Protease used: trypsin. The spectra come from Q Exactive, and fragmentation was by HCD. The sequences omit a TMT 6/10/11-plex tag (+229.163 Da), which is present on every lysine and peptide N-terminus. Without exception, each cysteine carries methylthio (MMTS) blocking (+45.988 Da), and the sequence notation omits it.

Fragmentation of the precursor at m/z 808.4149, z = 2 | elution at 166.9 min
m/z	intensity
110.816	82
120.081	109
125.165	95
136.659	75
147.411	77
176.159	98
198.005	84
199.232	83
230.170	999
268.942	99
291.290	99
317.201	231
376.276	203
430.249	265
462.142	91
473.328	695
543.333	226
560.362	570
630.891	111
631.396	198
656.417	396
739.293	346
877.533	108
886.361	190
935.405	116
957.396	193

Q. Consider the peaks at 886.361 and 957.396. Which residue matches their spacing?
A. Observed 71.035, residue mass 71.037, matched to alanine (A).

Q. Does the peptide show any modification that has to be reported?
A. Modifications to report: none.

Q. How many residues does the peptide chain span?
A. It has 11 residues.

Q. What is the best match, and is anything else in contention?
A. STGCDFAVSPK
Match confidence: 99%

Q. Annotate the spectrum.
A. 120.08 immonium F; 230.17 cleaved tag; 317.20 b1; 376.28 y1; 473.33 y2; 543.33 y3-NH3; 560.36 y3; 739.29 b5; 877.53 y6; 886.36 b6; 957.40 b7